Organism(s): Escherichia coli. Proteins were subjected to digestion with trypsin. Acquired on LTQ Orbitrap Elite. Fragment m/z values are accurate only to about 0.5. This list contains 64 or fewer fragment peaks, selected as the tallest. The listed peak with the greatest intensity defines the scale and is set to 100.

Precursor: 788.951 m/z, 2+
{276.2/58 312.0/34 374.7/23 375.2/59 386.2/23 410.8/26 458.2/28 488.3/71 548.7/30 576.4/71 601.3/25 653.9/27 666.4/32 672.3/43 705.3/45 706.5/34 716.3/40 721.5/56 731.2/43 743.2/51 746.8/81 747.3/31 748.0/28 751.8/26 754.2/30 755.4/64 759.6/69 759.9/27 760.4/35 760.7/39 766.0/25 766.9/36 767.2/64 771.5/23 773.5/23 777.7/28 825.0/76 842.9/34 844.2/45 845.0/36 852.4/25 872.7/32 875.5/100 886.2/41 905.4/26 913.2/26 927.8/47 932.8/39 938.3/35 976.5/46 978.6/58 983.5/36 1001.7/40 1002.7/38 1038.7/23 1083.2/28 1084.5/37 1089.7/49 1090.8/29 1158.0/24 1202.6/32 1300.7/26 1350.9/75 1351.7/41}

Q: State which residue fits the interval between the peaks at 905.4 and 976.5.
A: Peak-to-peak difference 71.1; matches alanine (A), residue mass 71.0.

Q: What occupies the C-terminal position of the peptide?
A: Arginine, i.e. R.

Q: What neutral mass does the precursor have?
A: Multiplying (m/z − 1.00728) by 2 gives a neutral mass of 1575.887 Da.

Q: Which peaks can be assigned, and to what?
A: 276.2 -> y2+, 375.2 -> y3+, 488.3 -> y4+, 576.4 -> b5+, 601.3 -> y5+, 672.3 -> y6+, 705.3 -> b6+, 759.6 -> y7+, 872.7 -> y8+, 905.4 -> b8+, 976.5 -> b9+, 1001.7 -> y9+, 1089.7 -> b10+, 1090.8 -> b10+ isotope, 1202.6 -> b11+, 1350.9 -> y12+

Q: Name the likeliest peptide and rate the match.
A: {"LIADYELSALLVTR": "high"}

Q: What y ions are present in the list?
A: y2, y3, y4, y5, y6, y7, y8, y9 and y12.

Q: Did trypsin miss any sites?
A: No.

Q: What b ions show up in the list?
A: b5, b6, b8, b9, b10 and b11.